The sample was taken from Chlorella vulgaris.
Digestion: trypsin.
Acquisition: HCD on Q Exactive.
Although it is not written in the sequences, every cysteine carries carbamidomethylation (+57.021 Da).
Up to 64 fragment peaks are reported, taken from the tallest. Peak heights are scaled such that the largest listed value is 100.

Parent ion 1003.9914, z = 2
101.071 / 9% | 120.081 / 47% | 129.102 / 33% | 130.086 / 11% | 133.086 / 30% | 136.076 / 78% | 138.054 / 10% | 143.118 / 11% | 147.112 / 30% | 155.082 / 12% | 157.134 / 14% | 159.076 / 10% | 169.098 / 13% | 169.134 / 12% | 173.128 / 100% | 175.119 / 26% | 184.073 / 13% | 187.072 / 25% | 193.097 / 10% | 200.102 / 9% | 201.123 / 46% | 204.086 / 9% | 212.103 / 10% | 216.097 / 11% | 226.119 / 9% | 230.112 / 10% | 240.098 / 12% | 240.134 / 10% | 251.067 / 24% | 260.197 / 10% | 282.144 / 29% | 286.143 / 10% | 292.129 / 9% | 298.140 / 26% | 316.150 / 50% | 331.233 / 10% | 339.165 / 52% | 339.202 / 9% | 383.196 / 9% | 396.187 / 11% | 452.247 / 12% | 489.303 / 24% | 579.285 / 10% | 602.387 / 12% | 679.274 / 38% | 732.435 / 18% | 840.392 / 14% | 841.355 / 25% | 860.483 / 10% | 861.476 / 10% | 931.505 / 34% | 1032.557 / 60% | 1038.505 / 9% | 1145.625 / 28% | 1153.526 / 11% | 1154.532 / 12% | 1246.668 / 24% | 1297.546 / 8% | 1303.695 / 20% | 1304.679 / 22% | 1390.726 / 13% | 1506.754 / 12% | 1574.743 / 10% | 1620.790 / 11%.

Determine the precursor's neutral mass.
Computed: 2005.968 Da. Method: (m/z − 1.00728) × 2.

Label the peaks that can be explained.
{"147.112": "y1 +K", "260.197": "y2 +L", "331.233": "y3 +A", "489.303": "y5 +SA", "602.387": "y6 +L", "860.483": "y8 +EE", "931.505": "y9 +A", "1032.557": "y10 +T", "1145.625": "y11 +I", "1246.668": "y12 +T", "1303.695": "y13 +G", "1390.726": "y14 +S", "1620.790": "y16 +DD", "201.123": "b2 +SI", "316.150": "b3 +D", "129.102": "y1-H2O", "130.086": "y1-NH3", "298.140": "b3-H2O", "173.128": "a2", "212.103": "internal-SAA-H2O", "230.112": "internal-SAA"}

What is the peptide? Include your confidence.
SIDADDSGTITAEELSAALK [99%]

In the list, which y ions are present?
y1, y2, y3, y5, y6, y8, y9, y10, y11, y12, y13, y14 and y16.

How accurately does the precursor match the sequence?
A theoretical m/z of 1003.9919 puts the error at -0.5 ppm.